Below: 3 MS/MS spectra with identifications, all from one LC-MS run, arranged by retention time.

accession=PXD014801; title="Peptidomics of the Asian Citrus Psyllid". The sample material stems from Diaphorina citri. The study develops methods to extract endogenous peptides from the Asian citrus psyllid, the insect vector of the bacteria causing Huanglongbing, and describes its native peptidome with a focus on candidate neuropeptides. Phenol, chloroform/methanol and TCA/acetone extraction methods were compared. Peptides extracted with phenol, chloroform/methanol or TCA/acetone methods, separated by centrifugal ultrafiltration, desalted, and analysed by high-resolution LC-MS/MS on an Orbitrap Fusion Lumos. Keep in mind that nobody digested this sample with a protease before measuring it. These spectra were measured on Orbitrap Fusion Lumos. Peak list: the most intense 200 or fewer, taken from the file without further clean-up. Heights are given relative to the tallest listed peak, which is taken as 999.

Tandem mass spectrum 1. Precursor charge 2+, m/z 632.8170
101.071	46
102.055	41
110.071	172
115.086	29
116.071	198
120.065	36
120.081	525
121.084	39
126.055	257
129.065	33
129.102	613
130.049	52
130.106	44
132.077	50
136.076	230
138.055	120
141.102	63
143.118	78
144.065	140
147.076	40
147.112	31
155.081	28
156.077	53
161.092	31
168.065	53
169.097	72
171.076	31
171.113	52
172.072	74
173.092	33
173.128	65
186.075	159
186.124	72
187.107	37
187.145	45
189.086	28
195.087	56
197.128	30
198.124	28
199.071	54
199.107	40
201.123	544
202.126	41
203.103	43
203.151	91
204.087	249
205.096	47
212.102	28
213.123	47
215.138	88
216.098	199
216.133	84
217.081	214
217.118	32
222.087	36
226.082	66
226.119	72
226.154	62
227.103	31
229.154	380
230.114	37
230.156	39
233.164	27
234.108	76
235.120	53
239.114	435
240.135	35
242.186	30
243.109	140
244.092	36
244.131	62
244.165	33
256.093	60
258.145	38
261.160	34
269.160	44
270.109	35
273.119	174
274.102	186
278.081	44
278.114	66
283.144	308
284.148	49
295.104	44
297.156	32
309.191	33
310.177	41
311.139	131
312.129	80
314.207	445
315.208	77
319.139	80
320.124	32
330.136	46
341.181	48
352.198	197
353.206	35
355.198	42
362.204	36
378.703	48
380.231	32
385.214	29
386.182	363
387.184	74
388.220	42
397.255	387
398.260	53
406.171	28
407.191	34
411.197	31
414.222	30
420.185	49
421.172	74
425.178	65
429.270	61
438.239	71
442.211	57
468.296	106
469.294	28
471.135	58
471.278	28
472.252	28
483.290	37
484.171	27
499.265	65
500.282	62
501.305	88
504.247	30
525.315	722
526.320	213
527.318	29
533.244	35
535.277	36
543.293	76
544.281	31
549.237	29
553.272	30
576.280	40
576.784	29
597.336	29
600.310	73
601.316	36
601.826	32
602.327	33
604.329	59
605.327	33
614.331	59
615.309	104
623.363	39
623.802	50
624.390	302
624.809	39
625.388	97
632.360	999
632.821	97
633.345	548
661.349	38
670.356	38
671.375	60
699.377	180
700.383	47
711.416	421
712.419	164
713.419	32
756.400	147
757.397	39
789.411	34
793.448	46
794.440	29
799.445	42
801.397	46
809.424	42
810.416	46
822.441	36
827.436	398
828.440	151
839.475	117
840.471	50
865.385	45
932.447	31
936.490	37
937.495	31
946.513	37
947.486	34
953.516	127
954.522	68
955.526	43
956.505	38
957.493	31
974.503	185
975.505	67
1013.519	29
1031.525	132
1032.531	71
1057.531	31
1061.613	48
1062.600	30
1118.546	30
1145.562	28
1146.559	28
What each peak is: 120.065 is y1 +T, 234.108 is y2 +N, 186.124 is b2 +KG, 472.252 is b5 +ASQ, 543.293 is b6 +A, 600.310 is b7 +G, 699.377 is b8 +V, 756.400 is b9 +G, 378.703 is b9^2, 827.436 is b10 +A, 414.222 is b10^2, 974.503 is b11 +F, 1031.525 is b12 +G, 1145.562 is b13 +N, 102.055 is y1-18, 216.098 is y2-18, 217.081 is y2-17, 273.119 is y3-18, 274.102 is y3-17, 420.185 is y4-18, 421.172 is y4-17, 169.097 is b2-17, 240.135 is b3-17, 809.424 is b10-18, 810.416 is b10-17, 1013.519 is b12-18, 799.445 is a10, 946.513 is a11, 632.821 is p^2, 319.139 is FGN internal, 101.071 is Imm-Q, 120.081 is Imm-F, 121.084 is Imm-F+i, 601.316 is b7+i, 700.383 is b8+i, 757.397 is b9+i, 828.440 is b10+i, 975.505 is b11+i, 1032.531 is b12+i, 1146.559 is b13+i
Call: KGASQAGVGAFGNT
Reliability: 0.99
Elemental formula: C53H85N17O19; Protein: Calponin (LOC103513027, A0A1S3D7F8); Taxon: Diaphorina citri; Neutral mass: 1263.619 Da

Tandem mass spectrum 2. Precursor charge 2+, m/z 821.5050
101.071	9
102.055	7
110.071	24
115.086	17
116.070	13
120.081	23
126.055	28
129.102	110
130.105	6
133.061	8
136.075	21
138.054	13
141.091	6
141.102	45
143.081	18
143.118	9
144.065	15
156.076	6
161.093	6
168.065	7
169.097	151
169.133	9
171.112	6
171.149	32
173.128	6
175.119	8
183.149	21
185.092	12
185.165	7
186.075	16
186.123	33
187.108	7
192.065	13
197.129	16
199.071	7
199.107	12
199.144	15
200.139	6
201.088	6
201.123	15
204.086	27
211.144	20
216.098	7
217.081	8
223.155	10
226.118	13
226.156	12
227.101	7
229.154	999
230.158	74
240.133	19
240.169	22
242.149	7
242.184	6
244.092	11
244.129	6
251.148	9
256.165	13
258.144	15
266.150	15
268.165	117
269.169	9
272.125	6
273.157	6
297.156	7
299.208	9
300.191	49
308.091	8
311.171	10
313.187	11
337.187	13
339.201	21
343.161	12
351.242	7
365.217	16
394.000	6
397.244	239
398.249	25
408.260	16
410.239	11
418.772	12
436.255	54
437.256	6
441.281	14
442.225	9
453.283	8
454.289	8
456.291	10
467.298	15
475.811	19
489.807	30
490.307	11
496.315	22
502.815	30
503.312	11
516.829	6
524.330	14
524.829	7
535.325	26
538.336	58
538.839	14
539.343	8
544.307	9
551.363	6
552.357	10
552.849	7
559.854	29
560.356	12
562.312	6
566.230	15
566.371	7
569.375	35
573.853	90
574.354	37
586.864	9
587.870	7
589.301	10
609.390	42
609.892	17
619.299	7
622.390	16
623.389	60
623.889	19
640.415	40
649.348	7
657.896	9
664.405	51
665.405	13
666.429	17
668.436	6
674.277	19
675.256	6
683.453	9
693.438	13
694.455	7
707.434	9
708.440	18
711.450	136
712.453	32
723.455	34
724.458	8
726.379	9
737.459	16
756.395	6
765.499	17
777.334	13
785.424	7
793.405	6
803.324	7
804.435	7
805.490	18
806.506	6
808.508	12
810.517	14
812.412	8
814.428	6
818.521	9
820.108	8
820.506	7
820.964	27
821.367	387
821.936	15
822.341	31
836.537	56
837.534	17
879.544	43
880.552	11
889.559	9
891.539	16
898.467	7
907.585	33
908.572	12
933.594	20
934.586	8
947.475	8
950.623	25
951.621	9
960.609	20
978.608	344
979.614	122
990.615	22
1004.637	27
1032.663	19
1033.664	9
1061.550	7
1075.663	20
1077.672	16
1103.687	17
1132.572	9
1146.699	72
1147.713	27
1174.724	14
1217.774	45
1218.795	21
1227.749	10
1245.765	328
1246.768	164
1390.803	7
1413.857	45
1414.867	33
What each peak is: 229.154 is y2 +PI, 300.191 is y3 +A, 397.244 is y4 +P, 496.315 is y5 +V, 664.405 is y7 +PA, 143.081 is b2 +AA, 256.165 is b3 +L, 313.187 is b4 +G, 441.281 is b5 +K, 569.375 is b6 +K, 640.415 is b7 +A, 711.450 is b8 +A, 808.508 is b9 +P, 879.544 is b10 +A, 978.608 is b11 +V, 489.807 is b11^2, 1075.663 is b12 +P, 538.336 is b12^2, 1146.699 is b13 +A, 573.853 is b13^2, 1245.765 is b14 +V, 623.389 is b14^2, 1413.857 is b16 +PA, 707.434 is b16^2, 211.144 is y2-18, 551.363 is b6-18, 552.357 is b6-17, 693.438 is b8-18, 960.609 is b11-18, 1227.749 is b14-18, 115.086 is a2, 683.453 is a8, 1217.774 is a14, 141.102 is AP-28 internal, 143.118 is LG-28 internal, 169.097 is AP internal, 169.133 is VP-28 internal, 171.112 is LG internal, 186.123 is GK internal, 197.129 is VP internal, 200.139 is KA internal, 240.133 is AAP internal, 242.149 is ALG internal, 266.150 is PAP internal, 268.165 is PAV internal, 299.208 is LGK internal, 311.171 is AAPA internal, 339.201 is APAV internal, 365.217 is PAVP internal, 436.255 is PAVPA internal, 535.325 is PAVPAV internal, 230.158 is y2+i, 269.169 is PAV internal+i, 398.249 is y4+i, 437.256 is PAVPA internal+i, 490.307 is b11^2+i, 538.839 is b12^2+i, 539.343 is b12^2+2i, 574.354 is b13^2+i, 623.889 is b14^2+i, 665.405 is y7+i, 712.453 is b8+i, 880.552 is b10+i, 979.614 is b11+i, 1246.768 is b14+i, 1414.867 is b16+i
Call: AALGKKAAPAVPAVPAPI
Reliability: 0.99
Elemental formula: C77H132N20O19; Neutral mass: 1640.995 Da

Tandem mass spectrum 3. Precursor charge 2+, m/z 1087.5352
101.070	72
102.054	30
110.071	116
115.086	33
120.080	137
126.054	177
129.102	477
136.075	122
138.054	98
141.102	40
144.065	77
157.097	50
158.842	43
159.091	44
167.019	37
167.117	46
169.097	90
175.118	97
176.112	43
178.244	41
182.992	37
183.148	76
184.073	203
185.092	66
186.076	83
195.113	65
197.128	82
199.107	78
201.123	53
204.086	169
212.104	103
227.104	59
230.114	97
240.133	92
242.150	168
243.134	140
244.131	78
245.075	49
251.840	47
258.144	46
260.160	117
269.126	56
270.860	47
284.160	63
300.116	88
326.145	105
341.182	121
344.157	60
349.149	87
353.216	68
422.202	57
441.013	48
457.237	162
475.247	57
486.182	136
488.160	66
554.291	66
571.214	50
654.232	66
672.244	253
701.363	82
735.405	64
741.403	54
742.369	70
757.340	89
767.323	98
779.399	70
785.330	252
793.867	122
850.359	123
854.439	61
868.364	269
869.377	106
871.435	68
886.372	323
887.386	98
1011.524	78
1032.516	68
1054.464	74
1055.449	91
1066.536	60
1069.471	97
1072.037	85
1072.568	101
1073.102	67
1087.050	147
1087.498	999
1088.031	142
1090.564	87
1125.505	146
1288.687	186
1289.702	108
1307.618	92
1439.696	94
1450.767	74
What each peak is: 260.160 is y2 +QL, 475.247 is y5 +GGT, 735.405 is y7 +FL, 1288.687 is y13, 185.092 is b2 +PS, 300.116 is b3 +D, 486.182 is b5 +GE, 672.244 is b7 +GE, 785.330 is b8 +L, 886.372 is b9 +T, 1054.464 is b11 +PA, 1125.505 is b12 +A, 242.150 is y2-18, 243.134 is y2-17, 457.237 is y5-18, 654.232 is b7-18, 767.323 is b8-18, 868.364 is b9-18, 1307.618 is b14-18, 157.097 is a2, 240.133 is PAA internal, 341.182 is TPAA internal, 344.157 is GGTQ internal, 349.149 is SNF internal, 353.216 is PAAL internal, 554.291 is PAALSN internal, 101.070 is Imm-Q, 102.054 is Imm-E, 120.080 is Imm-F
Call: PSDGEGELTPAALSNFLGGTQL
Reliability: 0.99
Elemental formula: C94H148N24O35; Protein: Keratin-associated protein 5-3-like (LOC103514453, A0A1S3DA26); Taxon: Diaphorina citri; Neutral mass: 2173.056 Da